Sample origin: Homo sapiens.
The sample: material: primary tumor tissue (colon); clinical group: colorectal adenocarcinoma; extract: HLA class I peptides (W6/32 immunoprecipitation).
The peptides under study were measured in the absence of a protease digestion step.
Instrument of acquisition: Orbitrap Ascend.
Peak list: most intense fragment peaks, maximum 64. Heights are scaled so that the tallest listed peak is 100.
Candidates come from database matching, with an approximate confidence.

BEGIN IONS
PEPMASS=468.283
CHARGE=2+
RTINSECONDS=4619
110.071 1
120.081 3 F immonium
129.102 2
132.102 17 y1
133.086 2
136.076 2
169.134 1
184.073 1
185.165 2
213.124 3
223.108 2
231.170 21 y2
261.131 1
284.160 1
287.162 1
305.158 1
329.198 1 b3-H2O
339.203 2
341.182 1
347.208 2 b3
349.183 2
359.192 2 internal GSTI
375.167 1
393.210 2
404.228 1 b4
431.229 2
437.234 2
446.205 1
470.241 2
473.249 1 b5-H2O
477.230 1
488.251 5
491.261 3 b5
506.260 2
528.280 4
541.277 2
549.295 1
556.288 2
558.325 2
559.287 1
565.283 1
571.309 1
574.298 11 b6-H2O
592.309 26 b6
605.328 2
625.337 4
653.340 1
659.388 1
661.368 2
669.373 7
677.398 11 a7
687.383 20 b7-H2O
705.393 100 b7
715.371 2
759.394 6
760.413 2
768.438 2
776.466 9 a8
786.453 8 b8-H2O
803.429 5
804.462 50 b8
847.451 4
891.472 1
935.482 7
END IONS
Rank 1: KAFGSTIVI (99%)
Bond coverage: 6 of 8 | Source protein: Cullin-4B (CUL4B, Q13620) | Taxon: Homo sapiens | Precursor neutral mass: 934.551 Da